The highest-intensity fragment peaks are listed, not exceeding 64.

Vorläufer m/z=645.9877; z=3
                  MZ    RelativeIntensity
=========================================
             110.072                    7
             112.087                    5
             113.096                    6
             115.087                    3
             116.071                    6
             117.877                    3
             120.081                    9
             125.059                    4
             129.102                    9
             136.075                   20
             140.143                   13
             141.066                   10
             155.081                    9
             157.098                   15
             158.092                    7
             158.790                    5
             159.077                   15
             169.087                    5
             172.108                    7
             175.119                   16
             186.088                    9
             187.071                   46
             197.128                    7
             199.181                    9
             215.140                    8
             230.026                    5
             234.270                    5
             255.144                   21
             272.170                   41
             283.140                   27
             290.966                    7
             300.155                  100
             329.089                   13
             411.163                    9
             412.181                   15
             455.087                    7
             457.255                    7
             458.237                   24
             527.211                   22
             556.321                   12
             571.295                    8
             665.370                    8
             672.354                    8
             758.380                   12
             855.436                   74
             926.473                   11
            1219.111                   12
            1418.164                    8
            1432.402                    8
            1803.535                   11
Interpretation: GEIIPGQEDAAPSN[+0.9840]VGQPR (prob. 0.70) / GEIIPGQEDAAPSNVGQ[+0.9840]PR (prob. 0.25)
The site of the modification is ambiguous.
Protein: Small ribosomal subunit protein uS3 (rpsC, Q31L13)
Fragment matches for the first candidate:
m/z 112.087: Imm-R-NH3
m/z 129.102: internal VG-CO
m/z 155.081: internal PG
m/z 157.098: internal VG
m/z 158.092: y1-NH3
m/z 159.077: a2
m/z 175.119: y1
m/z 186.088: internal GQ
m/z 187.071: b2
m/z 255.144: y2-NH3
m/z 272.170: y2
m/z 283.140: internal PGQ
m/z 300.155: b3
m/z 412.181: internal PGQE
m/z 457.255: y4
m/z 527.211: internal PGQED
m/z 556.321: y5
m/z 758.380: y7
m/z 855.436: y8
m/z 926.473: y9

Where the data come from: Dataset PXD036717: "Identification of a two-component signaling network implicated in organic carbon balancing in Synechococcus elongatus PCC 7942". Sampled organism(s): Synechococcus elongatus PCC 7942 = FACHB-805. Protease: trypsin. The peptides were measured on Q Exactive. Fragment peaks have been charge-reduced to 1+ wherever their charge could be determined.